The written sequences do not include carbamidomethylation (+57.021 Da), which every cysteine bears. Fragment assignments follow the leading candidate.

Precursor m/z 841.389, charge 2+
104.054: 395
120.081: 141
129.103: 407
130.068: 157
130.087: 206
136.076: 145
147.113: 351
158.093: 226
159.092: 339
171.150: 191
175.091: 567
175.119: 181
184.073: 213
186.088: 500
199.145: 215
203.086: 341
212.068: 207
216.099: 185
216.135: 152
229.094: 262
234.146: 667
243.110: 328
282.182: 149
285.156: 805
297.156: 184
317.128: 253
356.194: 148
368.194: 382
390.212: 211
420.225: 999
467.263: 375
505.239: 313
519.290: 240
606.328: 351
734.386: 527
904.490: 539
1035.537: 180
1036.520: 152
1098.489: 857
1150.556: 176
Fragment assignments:
147.113  y1
234.146  y2
420.225  y3
519.290  y4
606.328  y5
734.386  y7
904.490  y9
1035.537  y10
1150.556  y11
203.086  b2
317.128  b3
129.103  y1-H2O
130.087  y1-NH3
216.135  y2-H2O
175.091  a2
158.093  internal-AN-CO
186.088  internal-AN
216.099  internal-NT
229.094  internal-NN
104.054  imm. M
159.092  imm. W
Likeliest peptide: MANNTDMGLGASVWSK
Probability: 0.99
Modified residues: none | Formula: C70H112N20O24S2 | Species: Neurospora crassa | Order not shown by the fragments: M1-A2, N4-T5, G8-L9, G10-A11

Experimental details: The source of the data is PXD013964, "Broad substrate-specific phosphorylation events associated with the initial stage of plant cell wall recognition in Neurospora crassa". Sample from Neurospora crassa. Sample details: strain: FGSC 2489; genotype: wild type; medium: Vogel's salts, pre-grown on 2% sucrose; treatment: D-xylose; dose: 2 mM; time: 2 minute. Peptides were generated by digestion with trypsin. Instrument | Q Exactive.